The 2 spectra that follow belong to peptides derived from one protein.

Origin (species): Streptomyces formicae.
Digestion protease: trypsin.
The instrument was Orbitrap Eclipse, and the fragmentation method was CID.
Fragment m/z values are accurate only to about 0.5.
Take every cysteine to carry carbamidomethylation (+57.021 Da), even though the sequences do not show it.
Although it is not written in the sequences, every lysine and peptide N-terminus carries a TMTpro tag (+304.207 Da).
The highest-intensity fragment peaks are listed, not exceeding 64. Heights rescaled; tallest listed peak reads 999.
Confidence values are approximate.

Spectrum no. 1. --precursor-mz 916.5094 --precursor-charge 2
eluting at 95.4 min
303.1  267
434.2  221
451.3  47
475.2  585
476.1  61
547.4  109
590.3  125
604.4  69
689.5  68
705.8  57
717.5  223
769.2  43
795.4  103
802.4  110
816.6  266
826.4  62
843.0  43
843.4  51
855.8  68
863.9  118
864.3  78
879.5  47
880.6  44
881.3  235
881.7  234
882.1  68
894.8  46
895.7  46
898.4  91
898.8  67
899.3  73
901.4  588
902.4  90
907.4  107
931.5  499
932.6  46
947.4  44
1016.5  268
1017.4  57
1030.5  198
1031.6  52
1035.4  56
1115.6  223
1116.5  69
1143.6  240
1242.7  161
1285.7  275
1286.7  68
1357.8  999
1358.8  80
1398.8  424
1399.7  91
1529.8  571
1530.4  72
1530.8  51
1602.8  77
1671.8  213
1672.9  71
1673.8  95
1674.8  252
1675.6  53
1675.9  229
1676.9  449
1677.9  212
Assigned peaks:
- 303.1: y3 +GAR
- 475.2: y5 +GD
- 590.3: y6 +D
- 802.4: y8 +LV
- 901.4: y9 +V
- 451.3: y9²⁺
- 1016.5: y10 +D
- 1115.6: y11 +V
- 1285.7: y13 +GL
- 1398.8: y14 +L
- 434.2: b1 +E
- 547.4: b2 +L
- 604.4: b3 +G
- 717.5: b4 +L
- 816.6: b5 +V
- 931.5: b6 +D
- 1030.5: b7 +V
- 1143.6: b8 +L
- 1242.7: b9 +V
- 1357.8: b10 +D
- 1529.8: b12 +GD
- 689.5: a4
- 907.4: precursor-H2O²⁺
- 476.1: y5 iso1
- 902.4: y9 iso1
- 932.6: b6 iso1
- 1017.4: y10 iso1
- 1031.6: b7 iso1
- 1116.5: y11 iso1
- 1286.7: y13 iso1
- 1358.8: b10 iso1
- 1399.7: y14 iso1
Candidate peptides:
- ELGLVDVLVDGDGAR	0.99

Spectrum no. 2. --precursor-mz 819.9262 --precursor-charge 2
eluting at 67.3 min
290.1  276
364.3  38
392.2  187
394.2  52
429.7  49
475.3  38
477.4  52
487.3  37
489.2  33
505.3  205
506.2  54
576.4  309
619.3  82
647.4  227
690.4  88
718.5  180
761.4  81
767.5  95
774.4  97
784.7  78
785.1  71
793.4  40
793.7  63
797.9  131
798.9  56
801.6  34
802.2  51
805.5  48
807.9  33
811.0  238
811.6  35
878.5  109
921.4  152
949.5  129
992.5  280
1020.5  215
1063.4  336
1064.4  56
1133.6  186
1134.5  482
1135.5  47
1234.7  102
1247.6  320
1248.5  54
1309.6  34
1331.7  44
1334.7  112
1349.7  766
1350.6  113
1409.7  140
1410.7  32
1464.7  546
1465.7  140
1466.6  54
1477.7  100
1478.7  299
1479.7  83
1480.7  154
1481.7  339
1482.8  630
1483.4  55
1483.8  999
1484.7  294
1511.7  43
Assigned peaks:
- 290.1: y2 +DR
- 506.2: y4 +TD
- 619.3: y5 +L
- 690.4: y6 +A
- 761.4: y7 +A
- 921.4: y8 +C
- 992.5: y9 +A
- 1063.4: y10 +A
- 1134.5: y11 +A
- 1247.6: y12 +I
- 392.2: b1 +S
- 505.3: b2 +I
- 576.4: b3 +A
- 647.4: b4 +A
- 718.5: b5 +A
- 878.5: b6 +C
- 949.5: b7 +A
- 1020.5: b8 +A
- 1133.6: b9 +L
- 1234.7: b10 +T
- 1349.7: b11 +D
- 1464.7: b12 +D
- 489.2: y4-NH3
- 487.3: b2-H2O
- 1331.7: b11-H2O
- 364.3: a1
- 477.4: a2
- 811.0: precursor-H2O²⁺
- 1064.4: y10 iso1
- 1135.5: y11 iso1
- 1248.5: y12 iso1
- 1350.6: b11 iso1
- 1465.7: b12 iso1
Candidate peptides:
- SIAAACAALTDDR	0.99

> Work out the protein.
enoyl-CoA hydratase (KY5_5065, A0A291QF48).

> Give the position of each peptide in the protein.
SIAAACAALTDDR (40-52), ELGLVDVLVDGDGAR (180-194).

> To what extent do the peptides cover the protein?
Residues covered: 28; residues in the protein: 265; coverage: 11%.